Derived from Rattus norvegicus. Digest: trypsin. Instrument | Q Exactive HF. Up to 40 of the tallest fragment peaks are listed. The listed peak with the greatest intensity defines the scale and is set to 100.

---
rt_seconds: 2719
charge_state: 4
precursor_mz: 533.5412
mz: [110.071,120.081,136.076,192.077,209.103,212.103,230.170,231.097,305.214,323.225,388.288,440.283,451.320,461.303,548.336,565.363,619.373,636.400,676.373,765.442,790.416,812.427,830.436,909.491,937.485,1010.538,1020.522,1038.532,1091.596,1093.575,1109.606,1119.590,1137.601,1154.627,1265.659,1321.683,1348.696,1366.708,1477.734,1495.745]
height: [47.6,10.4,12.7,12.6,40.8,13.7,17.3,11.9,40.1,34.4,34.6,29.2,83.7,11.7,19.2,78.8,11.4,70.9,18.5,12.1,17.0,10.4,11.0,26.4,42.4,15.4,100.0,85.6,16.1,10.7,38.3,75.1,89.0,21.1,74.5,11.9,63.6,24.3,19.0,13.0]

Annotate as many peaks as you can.
451.32 (y1) | 565.36 (y2) | 636.40 (y3) | 765.44 (y4) | 676.37 (b3) | 790.42 (b5) | 937.49 (b6) | 1038.53 (b7) | 1137.60 (b8) | 1265.66 (b9) | 1366.71 (b10) | 1495.75 (b11) | 548.34 (y2-NH3) | 619.37 (y3-NH3) | 1020.52 (b7-H2O) | 1119.59 (b8-H2O) | 1348.70 (b10-H2O) | 1477.73 (b11-H2O) | 909.49 (a6) | 1010.54 (a7) | 1109.61 (a8) | 231.10 (TE internal) | 110.07 (immonium H) | 120.08 (immonium F) | 136.08 (immonium Y) | 305.21 (cleaved tag)

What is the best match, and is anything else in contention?
* (+304.21)-AHYGGFTVQTEANK(+304.21) 99%

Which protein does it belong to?
Fibrinogen beta chain (Fgb, P14480), residues 342 to 355.

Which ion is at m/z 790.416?
m/z 790.416 is assigned as b5, that is, the first 5 residues (AHYGG), charge 1+.